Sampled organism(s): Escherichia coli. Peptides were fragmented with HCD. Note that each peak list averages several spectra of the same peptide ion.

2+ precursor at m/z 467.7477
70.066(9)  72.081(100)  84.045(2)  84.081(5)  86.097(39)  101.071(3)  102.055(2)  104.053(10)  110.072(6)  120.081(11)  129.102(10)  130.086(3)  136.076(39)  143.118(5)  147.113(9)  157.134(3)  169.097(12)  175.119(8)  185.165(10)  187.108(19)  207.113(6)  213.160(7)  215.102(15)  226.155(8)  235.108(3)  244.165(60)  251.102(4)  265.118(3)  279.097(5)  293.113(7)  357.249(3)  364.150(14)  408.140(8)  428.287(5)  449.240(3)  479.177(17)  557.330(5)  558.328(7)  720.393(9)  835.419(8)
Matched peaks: y1+ = 147.113; y2+ = 244.165; y3+ = 357.249; y4+ = 428.287; y5+ = 557.330; y6+ = 720.393; y7+ = 835.419; b2+ = 215.102; y1-H2O+ = 129.102; y1-NH3+ = 130.086; y2-H2O+ = 226.155; a2+ = 187.108; internal DY-CO = 251.102; internal YE-CO = 265.118; internal DY = 279.097; internal YE = 293.113; internal YEA = 364.150; internal DYE = 408.140; internal DYEA = 479.177; P immonium = 70.066; V immonium = 72.081; E-H2O immonium = 84.045; K-NH3 immonium = 84.081; L/I immonium = 86.097; E immonium = 102.055; Y immonium = 136.076
Ranked matches: {"VDYEAIPK": 0.99}
Modified residues: none
Elemental formula: C43H67N9O14
Calculated monoisotopic mass: 933.4807 Da
Matched intensity: 81%
Cleavages seen: 7 of 7
From protein: Selenide, water dikinase (selD, P16456)
Protein positions: 250-257
Taxon: Escherichia coli